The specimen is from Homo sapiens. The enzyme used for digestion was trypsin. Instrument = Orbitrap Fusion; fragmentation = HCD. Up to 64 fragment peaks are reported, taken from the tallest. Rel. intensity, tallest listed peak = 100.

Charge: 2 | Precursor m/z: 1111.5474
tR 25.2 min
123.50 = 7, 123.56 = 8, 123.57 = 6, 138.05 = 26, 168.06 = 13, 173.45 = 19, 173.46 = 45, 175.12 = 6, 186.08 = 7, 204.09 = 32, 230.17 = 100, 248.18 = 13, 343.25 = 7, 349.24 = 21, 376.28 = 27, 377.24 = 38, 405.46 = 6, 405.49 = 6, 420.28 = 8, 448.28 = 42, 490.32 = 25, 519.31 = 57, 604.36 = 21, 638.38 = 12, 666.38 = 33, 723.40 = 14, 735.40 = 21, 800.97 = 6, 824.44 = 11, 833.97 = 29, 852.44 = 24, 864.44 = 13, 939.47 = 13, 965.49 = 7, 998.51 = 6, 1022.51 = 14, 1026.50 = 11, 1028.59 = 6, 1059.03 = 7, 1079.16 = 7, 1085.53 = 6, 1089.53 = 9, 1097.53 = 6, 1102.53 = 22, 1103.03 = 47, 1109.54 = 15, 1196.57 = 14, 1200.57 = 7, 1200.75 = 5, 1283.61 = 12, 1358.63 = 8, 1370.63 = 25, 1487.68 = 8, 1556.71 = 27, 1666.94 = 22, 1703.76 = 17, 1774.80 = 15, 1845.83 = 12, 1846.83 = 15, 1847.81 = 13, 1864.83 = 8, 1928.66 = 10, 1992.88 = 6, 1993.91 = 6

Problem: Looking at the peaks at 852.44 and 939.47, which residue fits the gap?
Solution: The residue matching the gap of 87.03 is serine (S), residue mass 87.03.

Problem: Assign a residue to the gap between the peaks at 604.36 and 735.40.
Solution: Here the gap is 131.04, a match for methionine (M) with its residue mass of 131.04.

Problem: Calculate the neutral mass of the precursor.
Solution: 2221.080 Da, the result of (m/z minus 1.00728) times 2.

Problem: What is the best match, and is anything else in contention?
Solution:
1) [TMT6plex]-FAAFGESSSSGTEMNNK[TMT6plex]	99%

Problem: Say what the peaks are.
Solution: 376.28 is y1; 490.32 is y2; 604.36 is y3; 735.40 is y4; 864.44 is y5; 965.49 is y6; 1022.51 is y7; 1109.54 is y8; 1196.57 is y9; 1283.61 is y10; 1370.63 is y11; 1556.71 is y13; 1703.76 is y14; 1774.80 is y15; 1845.83 is y16; 377.24 is b1; 448.28 is b2; 519.31 is b3; 666.38 is b4; 723.40 is b5; 852.44 is b6; 939.47 is b7; 1026.50 is b8; 1200.57 is b10; 1358.63 is b12; 1487.68 is b13; 1846.83 is b16; 349.24 is a1; 420.28 is a2; 638.38 is a4; 824.44 is a6; 998.51 is a8; 1102.53 is precursor-H2O++; 1103.03 is precursor-NH3++; 230.17 is whole tag